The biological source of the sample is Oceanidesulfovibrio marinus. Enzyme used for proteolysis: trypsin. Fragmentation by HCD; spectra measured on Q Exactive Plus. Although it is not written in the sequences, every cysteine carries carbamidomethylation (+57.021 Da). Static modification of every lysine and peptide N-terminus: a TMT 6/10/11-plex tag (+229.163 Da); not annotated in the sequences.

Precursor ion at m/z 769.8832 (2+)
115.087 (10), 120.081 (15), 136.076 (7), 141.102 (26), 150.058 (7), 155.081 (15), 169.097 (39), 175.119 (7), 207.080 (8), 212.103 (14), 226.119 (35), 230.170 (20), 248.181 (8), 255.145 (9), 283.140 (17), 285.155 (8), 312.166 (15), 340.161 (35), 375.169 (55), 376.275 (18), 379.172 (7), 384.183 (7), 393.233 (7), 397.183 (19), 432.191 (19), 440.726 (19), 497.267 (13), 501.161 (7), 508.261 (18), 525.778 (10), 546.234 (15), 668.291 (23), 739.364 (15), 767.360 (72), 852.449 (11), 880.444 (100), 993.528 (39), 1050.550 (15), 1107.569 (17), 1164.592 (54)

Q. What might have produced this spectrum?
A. YDCVIIGGGPAGM, probability 99%

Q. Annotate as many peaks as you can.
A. y1 150.058; y2 207.080; y4 375.169; y5 432.191; y7 546.234; b1 393.233; b2 508.261; b3 668.291; b4 767.360; b5 880.444; b6 993.528; b7 1050.550; b8 1107.569; b9 1164.592; a4 739.364; a5 852.449; int PA-CO 141.102; int GP 155.081; int PA 169.097; int GGP 212.103; int GPA 226.119; int GGPA 283.140; int IGGG 285.155; imm(Y) 136.076; cleaved tag 230.170

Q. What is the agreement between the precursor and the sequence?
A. m/z calculated: 769.8809. Resulting error: +3.0 ppm.

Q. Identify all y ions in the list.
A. y1, y2, y4, y5 and y7.

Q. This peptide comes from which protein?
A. Thioredoxin reductase (trxB, A0A6P1ZID3), residues 4 to 16.

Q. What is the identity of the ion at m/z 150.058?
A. m/z 150.058 represents y1, namely the last residue (M), charge 1+.